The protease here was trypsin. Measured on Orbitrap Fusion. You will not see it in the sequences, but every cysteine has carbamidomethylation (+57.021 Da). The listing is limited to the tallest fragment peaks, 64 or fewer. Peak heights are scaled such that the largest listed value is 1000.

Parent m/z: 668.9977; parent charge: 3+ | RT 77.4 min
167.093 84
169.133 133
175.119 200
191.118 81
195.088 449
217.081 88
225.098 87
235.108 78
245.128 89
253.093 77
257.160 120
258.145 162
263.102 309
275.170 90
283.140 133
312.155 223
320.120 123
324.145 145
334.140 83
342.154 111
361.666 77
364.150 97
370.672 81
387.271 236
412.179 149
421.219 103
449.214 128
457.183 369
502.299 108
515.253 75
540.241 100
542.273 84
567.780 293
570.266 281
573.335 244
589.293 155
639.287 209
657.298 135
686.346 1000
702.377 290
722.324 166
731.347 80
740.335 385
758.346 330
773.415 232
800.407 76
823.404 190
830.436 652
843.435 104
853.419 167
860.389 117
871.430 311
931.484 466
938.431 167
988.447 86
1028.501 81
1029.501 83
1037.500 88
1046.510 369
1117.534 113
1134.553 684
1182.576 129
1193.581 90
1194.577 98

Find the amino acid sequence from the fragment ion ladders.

Neutral precursor mass: 2003.971 Da, from m/z 668.9977 at charge 3+.

Starting from water plus a proton (19.018), the y series reads from the C-terminus:
y2 275.170: +256.152 = possibly K + Q
y 589.293: +314.123 = possibly Q + W
y 686.346: +97.053 = P
y 823.404: +137.058 = H
y 938.431: +115.027 = D
y 1037.500: +99.069 = V
y 1134.553: +97.053 = P
Delta mass, final y ion to intact peptide (MH+): 870.43 = a gap, not read here

b ions read from the N-terminal end; the starting point is a proton (1.007):
b2 195.088: +194.081 = possibly G + H
b3 342.154: +147.066 = F
b4 457.183: +115.029 = D
b5 570.266: +113.083 = L/I
b6 657.298: +87.032 = S
b7 758.346: +101.048 = T
b8 871.430: +113.084 = L/I
b 1182.576: +311.146 = a gap, not read here

Result: [194.081 Da]FDLSTLPVDHP[314.123 Da][256.152 Da], incomplete where a mass is shown. Each L may be isoleucine.

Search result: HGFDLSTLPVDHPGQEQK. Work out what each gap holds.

194.081 = HG (calculated 194.080)
314.123 = GQE (calculated 314.123)
256.152 = QK (calculated 256.154)
The peptide's calculated mass is 2003.970 Da.

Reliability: 99%
Assignments: 275.170 y2 +QK; 589.293 y5 +GQE; 686.346 y6 +P; 823.404 y7 +H; 938.431 y8 +D; 1037.500 y9 +V; 1134.553 y10 +P; 567.780 y10++; 195.088 b2 +HG; 342.154 b3 +F; 457.183 b4 +D; 570.266 b5 +L; 657.298 b6 +S; 758.346 b7 +T; 871.430 b8 +L; 1182.576 b11 +PVD; 257.160 y2-H2O; 258.145 y2-NH3; 1117.534 y10-NH3; 324.145 b3-H2O; 639.287 b6-H2O; 740.335 b7-H2O; 370.672 b7-H2O++; 853.419 b8-H2O; 167.093 a2; 542.273 a5; 843.435 a8; 225.098 DH-CO internal; 235.108 FD-CO internal; 253.093 DH internal; 263.102 FD internal; 283.140 PGQ internal; 312.155 PVD internal; 449.214 PVDH internal; 540.241 PGQEQ internal